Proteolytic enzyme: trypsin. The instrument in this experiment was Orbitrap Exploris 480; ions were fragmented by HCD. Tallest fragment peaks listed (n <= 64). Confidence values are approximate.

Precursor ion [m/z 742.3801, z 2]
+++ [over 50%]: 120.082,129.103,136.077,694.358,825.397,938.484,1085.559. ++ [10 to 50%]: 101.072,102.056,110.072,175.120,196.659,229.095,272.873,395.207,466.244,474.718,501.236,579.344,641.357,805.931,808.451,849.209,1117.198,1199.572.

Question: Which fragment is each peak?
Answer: 120.082: imm F | 136.077: imm Y | 175.120: y1 | 229.095: int NN | 395.207: y3 | 466.244: y4 | 694.358: y6 | 825.397: y7 | 938.484: y8 | 1085.559: y9

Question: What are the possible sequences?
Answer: GINNFLMDLAYGR
Assignment confidence: confident
Other candidates: none found

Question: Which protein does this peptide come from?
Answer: Uroporphyrinogen decarboxylase (DEACI_1346, A0A8S0W2U6), residues 154 to 166.